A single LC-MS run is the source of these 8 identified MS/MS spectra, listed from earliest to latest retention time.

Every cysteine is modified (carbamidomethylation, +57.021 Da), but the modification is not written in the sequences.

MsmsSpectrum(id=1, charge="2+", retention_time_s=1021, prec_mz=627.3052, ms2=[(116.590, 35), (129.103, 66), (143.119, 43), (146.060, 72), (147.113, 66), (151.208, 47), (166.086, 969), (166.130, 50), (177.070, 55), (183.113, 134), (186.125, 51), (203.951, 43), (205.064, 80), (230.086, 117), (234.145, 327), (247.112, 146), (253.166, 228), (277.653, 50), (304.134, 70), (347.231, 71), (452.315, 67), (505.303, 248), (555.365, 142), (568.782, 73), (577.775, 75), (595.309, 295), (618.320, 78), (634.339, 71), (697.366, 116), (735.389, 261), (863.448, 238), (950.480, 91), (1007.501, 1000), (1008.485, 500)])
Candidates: {"VM(ox)GSQTESALSK": "99%"}
Formula: C50H88N14O21S; Cleavages seen: 10 of 11
Annotation: y1-H2O at 129.103; y1 at 147.113; internal M(ox)G-CO at 177.070; b2-CH4SO at 183.113; internal M(ox)G at 205.064; y2 at 234.145; b2 at 247.112; b3 at 304.134; y3 at 347.231; y5 at 505.303; y11++ at 577.775; precursor-CH4SO++ at 595.309; y6 at 634.339; y7 at 735.389; y8 at 863.448; y9 at 950.480; y10 at 1007.501

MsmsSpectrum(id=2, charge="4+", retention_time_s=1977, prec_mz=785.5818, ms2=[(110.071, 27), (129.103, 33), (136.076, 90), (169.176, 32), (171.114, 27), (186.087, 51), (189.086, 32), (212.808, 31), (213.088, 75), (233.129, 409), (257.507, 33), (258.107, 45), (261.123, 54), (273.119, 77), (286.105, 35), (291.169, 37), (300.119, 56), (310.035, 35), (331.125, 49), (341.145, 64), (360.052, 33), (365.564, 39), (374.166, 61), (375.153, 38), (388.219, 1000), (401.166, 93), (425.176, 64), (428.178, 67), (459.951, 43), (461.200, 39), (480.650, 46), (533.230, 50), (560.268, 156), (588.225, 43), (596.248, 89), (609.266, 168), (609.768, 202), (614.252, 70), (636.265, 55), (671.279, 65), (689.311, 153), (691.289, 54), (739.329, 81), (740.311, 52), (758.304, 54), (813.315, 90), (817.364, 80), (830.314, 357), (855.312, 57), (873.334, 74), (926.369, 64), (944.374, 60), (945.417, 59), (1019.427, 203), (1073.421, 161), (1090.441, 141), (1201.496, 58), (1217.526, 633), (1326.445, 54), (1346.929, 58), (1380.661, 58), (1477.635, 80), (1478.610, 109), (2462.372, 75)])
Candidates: {"AGPDSWGSDAEQSTSGQPYPTSDQEGDPGSK as its M+1 isotope": "90%"}
Formula: C129H188N36O56; Cleavages seen: 16 of 30
Annotation: y1-H2O at 129.103; immonium Y at 136.076; internal GQ at 186.087; internal ST at 189.086; internal PD at 213.088; internal PY-CO at 233.129; internal EQ at 258.107; internal PY at 261.123; internal SGQ at 273.119; y3 at 291.169; internal PDS at 300.119; internal SDQ at 331.125; b4 at 341.145; internal TSGQ at 374.166; y4 at 388.219; internal PTSD at 401.166; b5 at 428.178; y6 at 560.268; b6-H2O at 596.248; y12++ at 609.266; y12++ M+1 at 609.768; b6 at 614.252; b7 at 671.279; y7 at 689.311; y14++ at 739.329; b8-H2O at 740.311; b8 at 758.304; y8 at 817.364; b9-H2O at 855.312; b9 at 873.334; b10-H2O at 926.369; b10 at 944.374; y10 at 1019.427; b11 at 1073.421; y12 at 1217.526; y14 at 1477.635

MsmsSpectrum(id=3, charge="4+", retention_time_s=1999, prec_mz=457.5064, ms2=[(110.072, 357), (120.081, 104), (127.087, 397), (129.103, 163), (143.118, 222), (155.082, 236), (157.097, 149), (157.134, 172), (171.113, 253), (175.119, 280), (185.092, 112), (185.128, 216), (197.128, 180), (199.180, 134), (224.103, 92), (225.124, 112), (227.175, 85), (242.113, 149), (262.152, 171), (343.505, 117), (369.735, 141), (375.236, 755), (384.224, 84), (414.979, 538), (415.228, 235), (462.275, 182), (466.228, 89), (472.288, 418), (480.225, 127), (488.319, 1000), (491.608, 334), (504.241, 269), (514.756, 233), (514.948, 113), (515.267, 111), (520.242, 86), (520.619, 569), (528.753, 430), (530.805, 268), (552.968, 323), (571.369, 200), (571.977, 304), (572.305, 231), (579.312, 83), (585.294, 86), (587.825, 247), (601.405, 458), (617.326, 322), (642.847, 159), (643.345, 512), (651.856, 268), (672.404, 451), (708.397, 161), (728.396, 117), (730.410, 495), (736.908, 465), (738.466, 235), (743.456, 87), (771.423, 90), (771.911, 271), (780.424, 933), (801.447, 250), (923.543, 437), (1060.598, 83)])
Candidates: {"LGPSGLQNHGQHLILSR": "99%"}
Formula: C79H131N27O23; Cleavages seen: 15 of 16
Annotation: immonium H at 110.072; internal GP-CO at 127.087; a2 at 143.118; internal GP at 155.082; internal PS-CO at 157.097; b2 at 171.113; y1 at 175.119; internal PS at 185.092; internal LI-CO at 199.180; internal GPS-H2O at 224.103; internal LI at 227.175; internal GPS at 242.113; y2 at 262.152; y6++ at 369.735; y3 at 375.236; y15++++ at 414.979; y15++++ M+1 at 415.228; y8++ at 462.275; y4 at 488.319; y13+++ at 491.608; y14+++ at 520.619; y9++ at 530.805; y15+++ at 552.968; y16+++ at 571.977; y10-NH3++ at 579.312; y10++ at 587.825; y5 at 601.405; y11-H2O++ at 642.847; y11-NH3++ at 643.345; y11++ at 651.856; y12++ at 708.397; y13-NH3++ at 728.396; y13++ at 736.908; y6 at 738.466; y14-H2O++ at 771.423; y14-NH3++ at 771.911; y14++ at 780.424; y8 at 923.543; y9 at 1060.598

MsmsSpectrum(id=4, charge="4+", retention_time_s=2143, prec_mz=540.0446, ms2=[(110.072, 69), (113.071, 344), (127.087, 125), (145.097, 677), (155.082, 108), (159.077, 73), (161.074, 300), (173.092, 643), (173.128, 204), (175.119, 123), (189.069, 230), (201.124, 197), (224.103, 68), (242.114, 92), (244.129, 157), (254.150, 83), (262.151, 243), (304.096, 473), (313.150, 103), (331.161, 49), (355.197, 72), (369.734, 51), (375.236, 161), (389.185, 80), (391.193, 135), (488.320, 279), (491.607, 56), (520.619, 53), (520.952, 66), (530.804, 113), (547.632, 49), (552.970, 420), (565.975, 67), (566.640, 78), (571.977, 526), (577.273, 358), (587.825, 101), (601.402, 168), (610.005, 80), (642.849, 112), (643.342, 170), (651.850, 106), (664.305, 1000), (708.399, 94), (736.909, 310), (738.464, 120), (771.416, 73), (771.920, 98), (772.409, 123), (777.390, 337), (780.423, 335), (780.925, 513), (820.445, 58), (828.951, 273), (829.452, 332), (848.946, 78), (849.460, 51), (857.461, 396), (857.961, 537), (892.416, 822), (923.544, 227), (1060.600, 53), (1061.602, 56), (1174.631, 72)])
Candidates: {"TAASLGPSGLQNHGQHLILSR": "99%"}
Formula: C92H153N31O29; Cleavages seen: 18 of 20
Annotation: immonium H at 110.072; a2 at 145.097; b2-H2O at 155.082; internal AS at 159.077; b2 at 173.092; internal SL-CO at 173.128; y1 at 175.119; internal SL at 201.124; internal GPS-H2O at 224.103; internal GPS at 242.114; b3 at 244.129; y2 at 262.151; b4-H2O at 313.150; b4 at 331.161; internal SLGP at 355.197; y6++ at 369.734; y3 at 375.236; y4 at 488.320; y13+++ at 491.607; y14+++ at 520.619; y14+++ M+1 at 520.952; y9++ at 530.804; y15+++ at 552.970; y16+++ at 571.977; y10++ at 587.825; y5 at 601.402; y11-H2O++ at 642.849; y11-NH3++ at 643.342; y11++ at 651.850; y12++ at 708.399; y13++ at 736.909; y6 at 738.464; y14-H2O++ at 771.416; y14-H2O++ M+1 at 771.920; y14++ at 780.423; y14++ M+1 at 780.925; y15-NH3++ at 820.445; y15++ at 828.951; y15++ M+1 at 829.452; y16-NH3++ at 848.946; y16++ at 857.461; y16++ M+1 at 857.961; y8 at 923.544; y9 at 1060.600; y9 M+1 at 1061.602
Probable co-eluting peptide: GMDLSWESR (2+, m/z 540.74): b2 at 189.069; b3 at 304.096; y3 at 391.193; y4 at 577.273; y5 at 664.305; y6 at 777.390; y7 at 892.416

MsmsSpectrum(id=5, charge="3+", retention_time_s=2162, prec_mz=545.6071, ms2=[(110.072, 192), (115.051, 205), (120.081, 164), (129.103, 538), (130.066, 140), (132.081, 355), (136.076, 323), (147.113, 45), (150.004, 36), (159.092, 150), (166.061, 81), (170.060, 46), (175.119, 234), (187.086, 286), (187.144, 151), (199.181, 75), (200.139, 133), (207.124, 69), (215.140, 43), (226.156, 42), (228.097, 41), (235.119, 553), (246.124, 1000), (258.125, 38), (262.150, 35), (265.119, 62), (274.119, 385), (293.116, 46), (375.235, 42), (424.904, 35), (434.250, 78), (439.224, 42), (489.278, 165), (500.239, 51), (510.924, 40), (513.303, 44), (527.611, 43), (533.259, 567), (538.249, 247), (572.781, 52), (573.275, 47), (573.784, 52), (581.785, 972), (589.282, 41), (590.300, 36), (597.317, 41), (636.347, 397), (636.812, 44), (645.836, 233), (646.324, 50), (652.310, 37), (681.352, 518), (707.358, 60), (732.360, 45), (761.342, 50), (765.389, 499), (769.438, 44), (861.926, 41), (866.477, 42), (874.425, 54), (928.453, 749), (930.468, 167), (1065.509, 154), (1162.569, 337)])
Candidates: {"SWAKPHYEFNLSR": "99%"}
Formula: C76H107N21O20; Cleavages seen: 11 of 12
Annotation: immonium H at 110.072; immonium F at 120.081; immonium Y at 136.076; immonium W at 159.092; y1 at 175.119; internal AK at 200.139; internal PH-CO at 207.124; internal KP at 226.156; internal PH at 235.119; a2 at 246.124; internal WA at 258.125; y2 at 262.150; internal YE-CO at 265.119; b2 at 274.119; internal YE at 293.116; y3 at 375.235; internal AKPH at 434.250; y4 at 489.278; b8++ at 500.239; y8++ at 533.259; y9-H2O++ at 572.781; y9-NH3++ at 573.275; y9++ at 581.785; y5 at 636.347; y10++ at 645.836; y11++ at 681.352; b6 at 707.358; y6 at 765.389; y7 at 928.453; y8 at 1065.509; y9 at 1162.569

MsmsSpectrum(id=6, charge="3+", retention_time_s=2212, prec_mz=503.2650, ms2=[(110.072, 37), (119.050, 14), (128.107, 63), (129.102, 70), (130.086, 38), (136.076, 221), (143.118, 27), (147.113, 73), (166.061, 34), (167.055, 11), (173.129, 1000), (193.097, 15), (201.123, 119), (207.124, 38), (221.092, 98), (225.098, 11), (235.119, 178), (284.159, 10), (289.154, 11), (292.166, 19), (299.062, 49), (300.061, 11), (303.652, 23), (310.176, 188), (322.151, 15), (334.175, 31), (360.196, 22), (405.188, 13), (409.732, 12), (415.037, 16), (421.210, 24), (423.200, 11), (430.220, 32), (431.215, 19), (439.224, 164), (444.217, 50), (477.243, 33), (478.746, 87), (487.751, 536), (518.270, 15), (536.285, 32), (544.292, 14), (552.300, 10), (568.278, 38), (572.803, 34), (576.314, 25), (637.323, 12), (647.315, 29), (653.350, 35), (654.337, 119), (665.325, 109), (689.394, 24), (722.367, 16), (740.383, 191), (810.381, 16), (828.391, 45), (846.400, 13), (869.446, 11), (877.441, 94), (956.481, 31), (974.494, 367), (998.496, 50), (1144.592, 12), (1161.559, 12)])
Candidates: {"SIYGIPHSTLEYK": "99%"}
Formula: C70H106N16O21; Cleavages seen: 10 of 12
Annotation: immonium H at 110.072; y1-H2O at 129.102; y1-NH3 at 130.086; immonium Y at 136.076; y1 at 147.113; a2 at 173.129; internal YG-CO at 193.097; b2 at 201.123; internal PH-CO at 207.124; internal YG at 221.092; internal HS at 225.098; internal PH at 235.119; y2-H2O at 292.166; y2 at 310.176; internal PHS at 322.151; internal IYG at 334.175; b4 at 421.210; internal PHST at 423.200; y7-H2O++ at 430.220; internal STLE at 431.215; b9++ at 478.746; y8++ at 487.751; internal PHSTL at 536.285; y9++ at 544.292; y4 at 552.300; y10++ at 572.803; y5 at 653.350; y11++ at 654.337; internal PHSTLE at 665.325; y6-H2O at 722.367; y6 at 740.383; y7 at 877.441; b9 at 956.481; y8 at 974.494; y10 at 1144.592

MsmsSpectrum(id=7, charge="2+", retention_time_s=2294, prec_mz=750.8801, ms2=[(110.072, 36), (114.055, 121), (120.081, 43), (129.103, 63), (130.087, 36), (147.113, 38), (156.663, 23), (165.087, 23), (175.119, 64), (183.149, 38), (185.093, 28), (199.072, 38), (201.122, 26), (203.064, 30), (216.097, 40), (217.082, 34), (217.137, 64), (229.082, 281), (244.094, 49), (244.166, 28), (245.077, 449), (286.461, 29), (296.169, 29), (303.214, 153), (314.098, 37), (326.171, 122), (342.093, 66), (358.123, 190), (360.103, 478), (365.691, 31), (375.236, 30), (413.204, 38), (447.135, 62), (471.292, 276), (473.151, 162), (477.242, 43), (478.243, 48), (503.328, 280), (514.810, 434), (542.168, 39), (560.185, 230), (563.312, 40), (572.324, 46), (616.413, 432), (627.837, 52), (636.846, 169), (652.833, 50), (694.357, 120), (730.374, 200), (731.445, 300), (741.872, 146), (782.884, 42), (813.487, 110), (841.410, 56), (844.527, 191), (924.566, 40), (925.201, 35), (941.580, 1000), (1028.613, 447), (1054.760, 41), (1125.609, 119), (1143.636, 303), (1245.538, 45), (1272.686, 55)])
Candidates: {"(carb)-ADQDSPLDLTVRK": "90%"}
Formula: C62H105N19O24; Cleavages seen: 9 of 12
Annotation: y1-H2O at 129.103; y1-NH3 at 130.087; y1 at 147.113; internal SP at 185.093; internal TV at 201.122; internal DS at 203.064; internal DQ-CO at 216.097; internal DQ at 244.094; y2 at 303.214; internal PLD at 326.171; internal DSPL at 413.204; y8++ at 471.292; y4 at 503.328; y9++ at 514.810; y10-H2O++ at 563.312; y10++ at 572.324; y5 at 616.413; y11-NH3++ at 627.837; y6 at 731.445; precursor-H2O++ at 741.872; y7 at 844.527; y8 at 941.580; y9 at 1028.613; y10 at 1143.636

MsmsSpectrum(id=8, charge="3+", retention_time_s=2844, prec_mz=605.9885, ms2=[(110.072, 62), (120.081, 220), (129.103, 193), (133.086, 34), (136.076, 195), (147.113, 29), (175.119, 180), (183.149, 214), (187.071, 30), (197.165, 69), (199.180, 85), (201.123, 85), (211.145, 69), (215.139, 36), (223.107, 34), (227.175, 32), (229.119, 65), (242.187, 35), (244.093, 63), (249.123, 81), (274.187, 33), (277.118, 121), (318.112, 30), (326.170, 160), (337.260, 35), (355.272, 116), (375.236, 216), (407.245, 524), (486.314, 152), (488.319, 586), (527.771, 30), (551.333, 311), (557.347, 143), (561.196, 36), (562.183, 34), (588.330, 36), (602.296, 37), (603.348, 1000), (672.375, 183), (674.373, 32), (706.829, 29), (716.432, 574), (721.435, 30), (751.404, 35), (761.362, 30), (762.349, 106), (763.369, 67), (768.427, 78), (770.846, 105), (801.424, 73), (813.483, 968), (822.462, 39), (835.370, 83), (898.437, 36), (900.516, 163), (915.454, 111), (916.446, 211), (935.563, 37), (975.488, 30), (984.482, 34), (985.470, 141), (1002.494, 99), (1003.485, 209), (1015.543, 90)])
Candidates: {"KLLMADQ(deam)DSPLDLTVR": "99%"}
Formula: C78H134N20O27S; Cleavages seen: 14 of 15
Annotation: y1 at 175.119; internal PL-CO at 183.149; internal AD at 187.071; internal LL-CO at 199.180; internal TV at 201.123; internal PL at 211.145; internal LT at 215.139; internal LL at 227.175; internal LD at 229.119; b2 at 242.187; y2 at 274.187; internal MAD at 318.112; internal PLD at 326.170; b3-H2O at 337.260; b3 at 355.272; y3 at 375.236; y7++ at 407.245; b4 at 486.314; y4 at 488.319; b5 at 557.347; y5 at 603.348; b6 at 672.375; y6 at 716.432; b7 at 801.424; y7 at 813.483; b8-H2O at 898.437; y8 at 900.516; b8 at 916.446; a9 at 975.488; b9-H2O at 985.470; b9 at 1003.485; y9 at 1015.543

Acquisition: Sample organism: Homo sapiens. Fragmentation | HCD.